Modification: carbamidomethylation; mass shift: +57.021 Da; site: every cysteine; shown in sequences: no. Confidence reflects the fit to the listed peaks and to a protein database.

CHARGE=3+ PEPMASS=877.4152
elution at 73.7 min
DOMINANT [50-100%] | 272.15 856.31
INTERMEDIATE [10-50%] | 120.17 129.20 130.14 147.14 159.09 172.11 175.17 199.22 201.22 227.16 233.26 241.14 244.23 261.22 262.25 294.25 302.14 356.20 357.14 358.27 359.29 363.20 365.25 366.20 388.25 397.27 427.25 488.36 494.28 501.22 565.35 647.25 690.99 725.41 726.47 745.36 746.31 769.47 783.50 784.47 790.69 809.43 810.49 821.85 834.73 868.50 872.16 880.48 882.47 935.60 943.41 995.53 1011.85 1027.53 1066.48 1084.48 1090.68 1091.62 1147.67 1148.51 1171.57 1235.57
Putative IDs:
1. M[Oxidation]IAEM[Oxidation]HQDFDALNILRPDSEPR: near certain, 99%
Modified residues: oxidation on M1 and oxidation on M5
Elemental formula: C111H176N32O38S2
Explained intensity: 27%
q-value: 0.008
Explained peaks: imm. F (120.17), y1 (175.17), y3^2 (201.22), a2 (233.26), b2 (261.22), y2 (272.15), y5^2 (302.14), y4 (488.36), y12^2 (690.99), b6 (745.36), y14^2 (821.85), y7 (856.31), y16^2 (943.41)

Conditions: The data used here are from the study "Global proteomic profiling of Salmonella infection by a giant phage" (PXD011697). Cleavage enzyme: trypsin. Instrument used: Orbitrap Fusion Lumos. Fragment tolerance: 0.5 m/z.